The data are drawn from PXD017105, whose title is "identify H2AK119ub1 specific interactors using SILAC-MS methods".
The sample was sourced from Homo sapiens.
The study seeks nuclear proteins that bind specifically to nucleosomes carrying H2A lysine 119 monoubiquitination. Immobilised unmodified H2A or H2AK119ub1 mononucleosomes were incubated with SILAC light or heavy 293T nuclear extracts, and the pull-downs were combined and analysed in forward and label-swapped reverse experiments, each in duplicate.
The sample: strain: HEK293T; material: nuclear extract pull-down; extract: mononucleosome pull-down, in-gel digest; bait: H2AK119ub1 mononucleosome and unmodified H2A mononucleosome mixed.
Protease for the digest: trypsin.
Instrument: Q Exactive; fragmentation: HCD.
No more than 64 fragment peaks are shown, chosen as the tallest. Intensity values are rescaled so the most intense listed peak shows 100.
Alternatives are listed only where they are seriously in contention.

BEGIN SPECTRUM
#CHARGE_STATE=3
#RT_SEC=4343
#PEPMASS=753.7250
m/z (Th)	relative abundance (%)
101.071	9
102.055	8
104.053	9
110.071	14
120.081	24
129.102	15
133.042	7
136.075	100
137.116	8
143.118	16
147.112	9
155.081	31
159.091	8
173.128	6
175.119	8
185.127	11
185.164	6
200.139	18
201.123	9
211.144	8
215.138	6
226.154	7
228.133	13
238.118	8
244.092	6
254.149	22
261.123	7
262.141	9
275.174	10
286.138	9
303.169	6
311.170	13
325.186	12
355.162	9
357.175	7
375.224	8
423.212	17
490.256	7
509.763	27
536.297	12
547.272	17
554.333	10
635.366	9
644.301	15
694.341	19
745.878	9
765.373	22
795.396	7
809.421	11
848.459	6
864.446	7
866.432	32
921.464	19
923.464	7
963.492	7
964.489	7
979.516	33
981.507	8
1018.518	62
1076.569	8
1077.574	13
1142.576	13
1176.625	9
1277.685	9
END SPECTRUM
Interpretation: WVHIVC(cam)ALYVPGVAFGDIDK
How sure: confident, 99%
Formula: C107H159N25O27S | Calculated mass: 2258.1558 Da | Intensity explained: 65% | Bonds covered: 16 of 19 | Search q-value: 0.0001 | Protein: PHD finger protein 14 (PHF14, O94880) | Position in protein: 403-422 | Protein's organism: Homo sapiens | Neutral mass: 2258.153 Da | Order taken from the database: W1-H3, G16-D17
What each peak is: y1 +K (147.112), y2 +D (262.141), y3 +I (375.224), y5 +GD (547.272), y6 +F (694.341), y7 +A (765.373), y8 +V (864.446), y9 +G (921.464), y10 +P (1018.518), y10^2 (509.763), b3 +WVH (423.212), b4 +I (536.297), b5 +V (635.366), b6 +C(cam) (795.396), b7 +A (866.432), b8 +L (979.516), b9 +Y (1142.576), y1-H2O (129.102), PG internal (155.081), AL internal (185.127), GVA internal (228.133), VPG internal (254.149), GDI internal (286.138), PGVA internal (325.186), imm. H (110.071), imm. F (120.081), imm. C(cam) (133.042), imm. Y (136.075), imm. W (159.091)